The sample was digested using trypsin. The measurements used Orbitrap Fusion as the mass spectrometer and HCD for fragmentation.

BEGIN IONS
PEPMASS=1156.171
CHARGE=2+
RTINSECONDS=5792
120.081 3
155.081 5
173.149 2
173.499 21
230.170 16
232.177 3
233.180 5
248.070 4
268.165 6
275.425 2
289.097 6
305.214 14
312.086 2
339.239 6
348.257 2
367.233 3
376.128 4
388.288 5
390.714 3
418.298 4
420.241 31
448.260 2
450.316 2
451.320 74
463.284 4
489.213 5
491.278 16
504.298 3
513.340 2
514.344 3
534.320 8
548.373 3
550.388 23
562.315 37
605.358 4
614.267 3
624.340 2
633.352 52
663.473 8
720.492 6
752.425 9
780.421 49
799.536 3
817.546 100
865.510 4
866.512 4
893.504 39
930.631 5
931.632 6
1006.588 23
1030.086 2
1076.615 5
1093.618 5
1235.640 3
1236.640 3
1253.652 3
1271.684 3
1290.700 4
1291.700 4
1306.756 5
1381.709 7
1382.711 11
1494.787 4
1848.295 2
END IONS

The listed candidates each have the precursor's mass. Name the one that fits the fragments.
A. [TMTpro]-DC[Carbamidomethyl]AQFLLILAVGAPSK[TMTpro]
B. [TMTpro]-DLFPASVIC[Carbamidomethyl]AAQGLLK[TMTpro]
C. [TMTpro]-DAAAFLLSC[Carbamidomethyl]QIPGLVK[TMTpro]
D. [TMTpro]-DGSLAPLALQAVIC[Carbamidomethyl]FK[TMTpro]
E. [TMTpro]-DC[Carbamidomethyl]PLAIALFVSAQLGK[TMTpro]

It is C, [TMTpro]-DAAAFLLSC[Carbamidomethyl]QIPGLVK[TMTpro]. Ion types: b and y; matched: 2 for A, 2 for B, 17 for C, 2 for D and 2 for E.

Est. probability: 0.99
Labelled peaks:
| m/z | ion |
|---|---|
| 120.081 | imm F |
| 155.081 | internal PG |
| 248.070 | internal SC[Carbamidomethyl] |
| 268.165 | internal IPG |
| 289.097 | internal C[Carbamidomethyl]Q |
| 305.214 | whole tag |
| 367.233 | internal PGLV |
| 376.128 | internal SC[Carbamidomethyl]Q |
| 420.241 | b1 |
| 451.320 | y1 |
| 463.284 | a2 |
| 489.213 | internal LSC[Carbamidomethyl]Q |
| 491.278 | b2 |
| 534.320 | a3 |
| 550.388 | y2 |
| 562.315 | b3 |
| 605.358 | a4 |
| 633.352 | b4 |
| 663.473 | y3 |
| 720.492 | y4 |
| 752.425 | a5 |
| 780.421 | b5 |
| 817.546 | y5 |
| 865.510 | a6 |
| 866.512 | y13-H2O++ |
| 893.504 | b6 |
| 930.631 | y6 |
| 1006.588 | b7 |
| 1093.618 | b8 |
| 1235.640 | b9-H2O |
| 1236.640 | b9-H2O isotope |
| 1253.652 | b9 |
| 1381.709 | b10 |
| 1382.711 | b10 isotope |
| 1494.787 | b11 |